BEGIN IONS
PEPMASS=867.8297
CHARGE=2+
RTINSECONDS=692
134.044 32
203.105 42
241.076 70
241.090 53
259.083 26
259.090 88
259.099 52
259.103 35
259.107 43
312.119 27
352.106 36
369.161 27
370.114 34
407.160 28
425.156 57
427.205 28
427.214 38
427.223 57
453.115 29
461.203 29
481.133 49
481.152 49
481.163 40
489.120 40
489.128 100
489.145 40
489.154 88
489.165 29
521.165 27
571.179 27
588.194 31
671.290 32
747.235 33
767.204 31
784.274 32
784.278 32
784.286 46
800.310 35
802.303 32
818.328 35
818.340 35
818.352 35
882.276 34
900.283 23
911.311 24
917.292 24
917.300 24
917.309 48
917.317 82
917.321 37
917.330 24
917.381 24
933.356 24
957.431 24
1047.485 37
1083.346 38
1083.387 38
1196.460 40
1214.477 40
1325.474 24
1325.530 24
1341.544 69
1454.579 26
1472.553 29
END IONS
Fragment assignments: y1 +D at 134.044 | y4 +EEE at 521.165 | y7 +PSI at 818.340 | y8 +D at 933.356 | b2 +EE at 259.090 | b8 at 917.309 | b11 +PSI at 1214.477 | b13 +EE at 1472.553 | y7-18 at 800.310 | b2-18 at 241.076 | b3-18 at 312.119 | b7-18 at 784.274 | b8-17 at 900.283 | b10-18 at 1083.387 | b11-18 at 1196.460 | b12-18 at 1325.530 | b13-18 at 1454.579 | int(PSIE) at 427.214
Best match: EEADNNEDPSIEEED
Posterior probability: 90%
Mass error: +3.5 ppm; Intensity explained: 27%; Bond coverage: 6 of 14; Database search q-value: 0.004; Taxon: Homo sapiens; Precursor neutral mass: 1733.645 Da; Residues whose order the peaks leave open: A3-E7, P9-I11

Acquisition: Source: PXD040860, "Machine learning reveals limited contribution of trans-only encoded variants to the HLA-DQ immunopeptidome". The origin of the sample is Homo sapiens. Experimental condition: run type: fraction series; strain: IHW09031; material: HLA-homozygous B lymphoblastoid cells; medium: RPMI with 15% fetal bovine serum and sodium pyruvate; extract: HLA-DQ-bound peptides (SPVL3 antibody affinity eluate); fraction: RP-HPLC fraction 15. The workflow contained no protease digestion step. The data come from TripleTOF 5600.